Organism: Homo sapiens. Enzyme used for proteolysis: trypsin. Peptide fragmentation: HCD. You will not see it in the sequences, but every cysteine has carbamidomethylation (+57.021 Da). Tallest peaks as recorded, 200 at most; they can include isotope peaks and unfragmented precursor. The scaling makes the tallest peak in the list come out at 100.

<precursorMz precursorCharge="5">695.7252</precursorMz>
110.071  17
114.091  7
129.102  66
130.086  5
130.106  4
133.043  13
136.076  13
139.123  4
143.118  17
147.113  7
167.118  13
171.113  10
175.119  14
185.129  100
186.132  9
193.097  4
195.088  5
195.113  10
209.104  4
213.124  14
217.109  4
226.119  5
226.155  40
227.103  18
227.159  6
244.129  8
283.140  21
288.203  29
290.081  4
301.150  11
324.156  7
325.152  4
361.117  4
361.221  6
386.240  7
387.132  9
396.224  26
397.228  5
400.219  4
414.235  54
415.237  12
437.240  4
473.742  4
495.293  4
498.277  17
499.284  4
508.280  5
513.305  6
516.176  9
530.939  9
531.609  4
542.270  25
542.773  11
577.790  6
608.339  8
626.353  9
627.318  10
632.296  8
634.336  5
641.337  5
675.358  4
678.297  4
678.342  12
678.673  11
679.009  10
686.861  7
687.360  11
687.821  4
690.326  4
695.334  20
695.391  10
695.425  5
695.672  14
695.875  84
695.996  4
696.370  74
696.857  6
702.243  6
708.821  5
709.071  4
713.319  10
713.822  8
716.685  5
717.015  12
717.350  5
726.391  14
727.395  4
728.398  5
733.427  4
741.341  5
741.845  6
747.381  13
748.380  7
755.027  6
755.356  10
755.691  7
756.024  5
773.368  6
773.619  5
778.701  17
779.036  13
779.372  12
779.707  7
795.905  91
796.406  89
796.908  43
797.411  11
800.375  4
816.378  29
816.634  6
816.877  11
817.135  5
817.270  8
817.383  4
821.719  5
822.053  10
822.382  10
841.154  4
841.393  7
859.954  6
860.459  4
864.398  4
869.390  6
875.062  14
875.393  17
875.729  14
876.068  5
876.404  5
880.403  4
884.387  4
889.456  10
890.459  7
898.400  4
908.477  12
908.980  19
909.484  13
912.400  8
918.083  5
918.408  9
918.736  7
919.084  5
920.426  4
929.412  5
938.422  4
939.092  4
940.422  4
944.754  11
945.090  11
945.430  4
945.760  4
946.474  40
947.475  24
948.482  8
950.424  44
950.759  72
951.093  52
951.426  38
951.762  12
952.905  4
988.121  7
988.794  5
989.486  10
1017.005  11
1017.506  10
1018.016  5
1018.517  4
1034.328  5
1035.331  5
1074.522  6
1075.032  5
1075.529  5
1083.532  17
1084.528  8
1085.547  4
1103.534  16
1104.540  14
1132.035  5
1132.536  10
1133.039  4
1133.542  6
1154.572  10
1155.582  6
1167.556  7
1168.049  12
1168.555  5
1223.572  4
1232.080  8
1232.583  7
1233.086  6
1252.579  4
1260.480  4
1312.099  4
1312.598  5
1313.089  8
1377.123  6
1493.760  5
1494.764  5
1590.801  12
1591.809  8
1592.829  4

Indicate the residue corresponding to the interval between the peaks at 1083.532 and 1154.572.
The spacing of 71.040 matches alanine (A), whose residue mass is 71.037.

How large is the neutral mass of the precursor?
Taking the proton mass 1.00728 off the m/z and then multiplying by 5 gives 3473.590 Da.

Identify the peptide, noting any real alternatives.
(ac)-AVGDKLPECEADDGCPKPPEIAHGYVEHSVR (prob. 0.99)

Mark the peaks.
immonium H 110.071 | immonium C(cam) 133.043 | immonium Y 136.076 | y1 175.119 | a2 185.129 | a2 isotope 186.132 | int. HG 195.088 | b2-H2O 195.113 | int. AH 209.104 | b2 213.124 | int. PK 226.155 | int. PE 227.103 | int. PK isotope 227.159 | int. DK 244.129 | int. EC 290.081 | int. GDK 301.150 | int. PPE 324.156 | int. CEA 361.117 | y3 361.221 | int. PEC 387.132 | int. VGDK 400.219 | int. GDKL 414.235 | int. GDKL isotope 415.237 | int. PPEI 437.240 | y8++ 473.742 | y4 498.277 | y4 isotope 499.284 | int. PPEIA 508.280 | int. PECE 516.176 | y14+++ 530.939 | y9++ 542.270 | y9++ isotope 542.773 | y10++ 577.790 | b6-H2O 608.339 | b6 626.353 | y5 627.318 | y11++ 634.336 | y18+++ 678.342 | y18+++ isotope 678.673 | y18+++ 2nd isotope 679.009 | int. PECEAD 702.243 | y19+++ 716.685 | y19+++ isotope 717.015 | y19+++ 2nd isotope 717.350 | y6 726.391 | y6 isotope 727.395 | y13++ 747.381 | y20+++ 755.027 | y20+++ isotope 755.356 | y20+++ 2nd isotope 755.691 | y20+++ 3rd isotope 756.024 | y21+++ 778.701 | y21+++ isotope 779.036 | y21+++ 2nd isotope 779.372 | y21+++ 3rd isotope 779.707 | y14++ 795.905 | y14++ isotope 796.406 | y14++ 2nd isotope 796.908 | y14++ 3rd isotope 797.411 | y22+++ 821.719 | y22+++ isotope 822.053 | y22+++ 2nd isotope 822.382 | y15++ 859.954 | y15++ isotope 860.459 | y23+++ 875.062 | y23+++ isotope 875.393 | y23+++ 2nd isotope 875.729 | y23+++ 3rd isotope 876.068 | y7 889.456 | y7 isotope 890.459 | y16++ 908.477 | y16++ isotope 908.980 | y16++ 2nd isotope 909.484 | y24+++ 918.083 | y8 946.474 | y8 isotope 947.475 | y8 2nd isotope 948.482 | y25+++ 950.424 | y25+++ isotope 950.759 | y25+++ 2nd isotope 951.093 | y25+++ 3rd isotope 951.426 | y26+++ 988.121 | y18++ 1017.005 | y18++ isotope 1017.506 | y18++ 2nd isotope 1018.016 | y18++ 3rd isotope 1018.517 | y19++ 1074.522 | y19++ isotope 1075.032 | y19++ 2nd isotope 1075.529 | y9 1083.532 | y9 isotope 1084.528 | y20++ 1132.035 | y20++ isotope 1132.536 | y20++ 2nd isotope 1133.039 | y20++ 3rd isotope 1133.542 | y10 1154.572 | y10 isotope 1155.582 | y21++ 1167.556 | y21++ isotope 1168.049 | y21++ 2nd isotope 1168.555 | y22-NH3++ 1223.572 | y22++ 1232.080 | y22++ isotope 1232.583 | y22++ 2nd isotope 1233.086 | y23++ 1312.099 | y23++ isotope 1312.598 | y23++ 2nd isotope 1313.089 | y13 1493.760 | y13 isotope 1494.764 | y14 1590.801 | y14 isotope 1591.809

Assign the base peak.
m/z 185.129 is a2: the first 2 residues (AV), charge 1+, minus CO.

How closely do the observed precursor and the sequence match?
By calculation the m/z is 695.7269, which means an error of -2.4 ppm.

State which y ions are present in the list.
y1, y3, y4, y5, y6, y7, y8, y9, y10, y11, y13, y14, y15, y16, y18, y19, y20, y21, y22, y23, y24, y25 and y26.

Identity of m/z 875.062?
The peak at m/z 875.062 is assigned to y23+++, which represents the last 23 residues (CEADDGCPKPPEIAHGYVEHSVR), charge 3+.